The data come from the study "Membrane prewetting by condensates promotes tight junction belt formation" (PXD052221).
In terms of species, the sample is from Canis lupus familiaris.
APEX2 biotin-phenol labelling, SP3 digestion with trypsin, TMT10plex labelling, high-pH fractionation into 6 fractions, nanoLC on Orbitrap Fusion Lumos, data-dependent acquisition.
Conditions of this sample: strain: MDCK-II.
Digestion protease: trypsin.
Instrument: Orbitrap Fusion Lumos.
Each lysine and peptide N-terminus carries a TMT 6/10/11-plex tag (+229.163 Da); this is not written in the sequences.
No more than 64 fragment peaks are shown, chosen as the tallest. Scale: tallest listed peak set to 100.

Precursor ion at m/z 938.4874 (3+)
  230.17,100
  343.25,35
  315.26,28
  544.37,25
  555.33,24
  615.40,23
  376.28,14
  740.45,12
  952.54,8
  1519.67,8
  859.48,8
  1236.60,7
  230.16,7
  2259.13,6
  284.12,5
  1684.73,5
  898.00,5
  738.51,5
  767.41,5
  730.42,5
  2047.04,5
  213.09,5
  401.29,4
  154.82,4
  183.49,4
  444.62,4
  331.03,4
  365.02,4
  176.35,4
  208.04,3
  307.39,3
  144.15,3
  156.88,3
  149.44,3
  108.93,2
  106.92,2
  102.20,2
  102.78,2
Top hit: IPDPDAVKPDDW[Dioxidation]DEDAPAK
Certainty: 80%
Fragment annotation: 230.17: cleaved tag, 343.25: b1, 315.26: a1, 544.37: y3, 555.33: b3, 615.40: y4, 376.28: y1, 740.45: internal-PDAVK, 1519.67: y11, 859.48: y6, 2259.13: y16, 284.12: internal-PDA, 767.41: b5, 730.42: y5, 2047.04: y14, 213.09: internal-PD